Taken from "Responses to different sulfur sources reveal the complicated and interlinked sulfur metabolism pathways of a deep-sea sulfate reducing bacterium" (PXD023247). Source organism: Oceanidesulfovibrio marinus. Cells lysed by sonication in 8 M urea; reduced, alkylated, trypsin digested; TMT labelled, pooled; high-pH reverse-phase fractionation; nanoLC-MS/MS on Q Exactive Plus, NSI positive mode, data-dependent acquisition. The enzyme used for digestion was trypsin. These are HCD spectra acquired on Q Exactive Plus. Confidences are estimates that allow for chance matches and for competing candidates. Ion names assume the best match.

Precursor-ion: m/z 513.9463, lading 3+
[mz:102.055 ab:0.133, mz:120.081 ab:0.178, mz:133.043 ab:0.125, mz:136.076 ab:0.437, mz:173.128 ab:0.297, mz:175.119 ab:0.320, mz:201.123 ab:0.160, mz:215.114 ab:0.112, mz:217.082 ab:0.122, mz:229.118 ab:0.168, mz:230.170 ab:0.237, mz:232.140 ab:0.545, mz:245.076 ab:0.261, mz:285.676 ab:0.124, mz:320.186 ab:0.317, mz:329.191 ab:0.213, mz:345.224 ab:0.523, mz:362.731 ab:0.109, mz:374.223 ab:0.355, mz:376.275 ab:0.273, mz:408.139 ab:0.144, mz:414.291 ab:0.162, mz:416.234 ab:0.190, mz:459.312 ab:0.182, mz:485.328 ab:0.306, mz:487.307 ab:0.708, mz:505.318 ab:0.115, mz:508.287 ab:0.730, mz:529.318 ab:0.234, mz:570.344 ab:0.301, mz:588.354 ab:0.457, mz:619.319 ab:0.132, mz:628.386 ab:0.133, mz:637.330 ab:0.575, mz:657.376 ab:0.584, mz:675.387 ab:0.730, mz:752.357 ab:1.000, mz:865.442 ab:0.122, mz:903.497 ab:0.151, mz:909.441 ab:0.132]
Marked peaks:
  102.06 immonium E
  136.08 immonium Y
  173.13 internal SL-CO
  175.12 y1
  201.12 internal SL
  215.11 y2-NH3
  217.08 internal DE-CO
  229.12 internal LD
  230.17 tag ion
  232.14 y2
  245.08 internal DE
  345.22 y3
  374.22 b2
  408.14 internal DEY
  459.31 a3
  487.31 b3
  508.29 y4
  570.34 b4-H2O
  588.35 b4
  619.32 y5-H2O
  637.33 y5
  657.38 b5-H2O
  675.39 b5
  752.36 y6
  865.44 y7
  903.50 b7
Matches: {"[TMT6plex]-SGLTSLDEYIGR": 0.99}
Modifications: a TMT 6/10/11-plex tag on the N-terminus | Molecular formula: C64[13C]4H111N16[15N]O23 | Calculated monoisotopic mass: 1538.8143 Da | Intensity explained: 78% | From protein: Chaperone protein HtpG (htpG, A0ABX6NKX9) | Order not fixed by the main ion series: S1-G2